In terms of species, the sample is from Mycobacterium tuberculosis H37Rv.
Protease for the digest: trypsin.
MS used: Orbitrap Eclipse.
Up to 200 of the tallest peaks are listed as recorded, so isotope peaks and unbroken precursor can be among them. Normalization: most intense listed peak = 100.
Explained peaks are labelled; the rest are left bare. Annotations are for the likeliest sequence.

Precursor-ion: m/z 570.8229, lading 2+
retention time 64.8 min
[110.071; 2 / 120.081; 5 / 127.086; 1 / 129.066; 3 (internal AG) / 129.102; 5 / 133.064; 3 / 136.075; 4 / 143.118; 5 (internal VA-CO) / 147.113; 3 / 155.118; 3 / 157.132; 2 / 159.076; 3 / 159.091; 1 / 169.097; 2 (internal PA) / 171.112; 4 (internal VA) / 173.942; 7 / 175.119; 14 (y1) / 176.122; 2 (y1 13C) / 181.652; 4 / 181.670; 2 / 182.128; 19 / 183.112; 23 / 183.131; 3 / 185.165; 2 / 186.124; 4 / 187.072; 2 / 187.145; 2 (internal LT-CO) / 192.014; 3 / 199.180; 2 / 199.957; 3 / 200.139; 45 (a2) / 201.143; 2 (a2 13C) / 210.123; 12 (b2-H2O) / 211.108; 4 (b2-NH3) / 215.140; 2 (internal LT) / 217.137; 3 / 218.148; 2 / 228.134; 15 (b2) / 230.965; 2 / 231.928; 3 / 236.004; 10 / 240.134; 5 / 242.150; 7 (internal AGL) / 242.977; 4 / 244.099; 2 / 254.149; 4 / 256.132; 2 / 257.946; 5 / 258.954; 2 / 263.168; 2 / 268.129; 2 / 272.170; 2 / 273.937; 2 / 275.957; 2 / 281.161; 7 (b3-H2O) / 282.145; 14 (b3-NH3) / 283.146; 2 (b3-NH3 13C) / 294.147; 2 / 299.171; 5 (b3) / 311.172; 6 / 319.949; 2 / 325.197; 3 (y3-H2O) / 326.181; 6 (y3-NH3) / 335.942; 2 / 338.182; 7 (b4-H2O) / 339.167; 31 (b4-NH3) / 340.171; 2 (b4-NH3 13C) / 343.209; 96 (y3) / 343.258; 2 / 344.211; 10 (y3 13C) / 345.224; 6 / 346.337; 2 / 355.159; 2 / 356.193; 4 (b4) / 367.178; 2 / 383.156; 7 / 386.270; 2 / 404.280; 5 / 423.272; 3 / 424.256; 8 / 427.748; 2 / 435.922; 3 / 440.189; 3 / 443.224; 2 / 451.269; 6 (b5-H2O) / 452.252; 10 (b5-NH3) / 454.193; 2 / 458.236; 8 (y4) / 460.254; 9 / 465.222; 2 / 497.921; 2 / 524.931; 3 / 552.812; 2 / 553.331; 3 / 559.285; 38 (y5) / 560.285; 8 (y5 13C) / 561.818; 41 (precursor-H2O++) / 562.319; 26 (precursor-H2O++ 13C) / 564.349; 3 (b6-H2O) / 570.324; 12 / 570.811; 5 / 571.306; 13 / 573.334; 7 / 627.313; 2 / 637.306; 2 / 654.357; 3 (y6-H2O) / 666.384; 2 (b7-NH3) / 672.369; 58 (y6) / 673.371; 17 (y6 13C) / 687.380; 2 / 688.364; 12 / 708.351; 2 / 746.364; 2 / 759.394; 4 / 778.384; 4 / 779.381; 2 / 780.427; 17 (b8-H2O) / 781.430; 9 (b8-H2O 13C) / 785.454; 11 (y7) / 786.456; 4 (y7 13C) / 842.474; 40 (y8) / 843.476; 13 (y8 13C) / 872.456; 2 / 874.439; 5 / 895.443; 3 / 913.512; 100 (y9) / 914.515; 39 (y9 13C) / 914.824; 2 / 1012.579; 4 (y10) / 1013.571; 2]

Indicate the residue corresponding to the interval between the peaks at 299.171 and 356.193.
The step is 57.022; glycine (G) has residue mass 57.021 and matches it.

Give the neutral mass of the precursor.
A neutral mass of 1139.631 Da follows from (m/z − 1.00728) × 2.

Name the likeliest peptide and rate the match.
QVAGLLTDPAR 99%

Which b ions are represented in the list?
b2, b3 and b4.